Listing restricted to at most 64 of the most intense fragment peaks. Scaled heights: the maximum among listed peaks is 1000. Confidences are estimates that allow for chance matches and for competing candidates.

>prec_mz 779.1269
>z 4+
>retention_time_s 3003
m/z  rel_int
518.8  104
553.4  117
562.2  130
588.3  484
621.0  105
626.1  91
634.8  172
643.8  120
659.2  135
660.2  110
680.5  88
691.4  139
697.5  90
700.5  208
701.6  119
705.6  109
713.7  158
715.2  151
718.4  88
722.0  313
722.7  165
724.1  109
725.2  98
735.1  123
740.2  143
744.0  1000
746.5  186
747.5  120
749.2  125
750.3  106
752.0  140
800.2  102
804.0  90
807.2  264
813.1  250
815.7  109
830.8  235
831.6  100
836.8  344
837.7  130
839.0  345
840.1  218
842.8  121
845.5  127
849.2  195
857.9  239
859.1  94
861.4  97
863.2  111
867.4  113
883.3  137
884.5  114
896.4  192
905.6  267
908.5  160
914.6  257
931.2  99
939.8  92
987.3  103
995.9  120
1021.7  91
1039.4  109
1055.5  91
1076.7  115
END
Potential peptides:
1. AAVSHWQQQSYLDS(fo)GIHSGATTTAPSLSGK [0.20]
2. AAVSHWQQQSYLDSGIHS(fo)GATTTAPSLSGK [0.15]
The doubt is over which residue is modified.
Neutral mass: 3112.478 Da
Fragment ions (best match): 588.3 -> y6, 857.9 -> y18 2+, 861.4 -> y9, 908.5 -> b8, 914.6 -> y19 2+, 1076.7 -> b20 2+

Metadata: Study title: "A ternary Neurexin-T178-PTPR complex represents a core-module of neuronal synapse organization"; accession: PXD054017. Species in the dataset: Mus musculus and Rattus norvegicus. Sample conditions: material: brain membrane fraction; treatment: affinity purification with anti-NRX1A; method: Orbitrap Elite, CID top10. Proteolysis: trypsin. Fragment ions were generated by CID. Expect fragment mass errors of up to 0.5 m/z.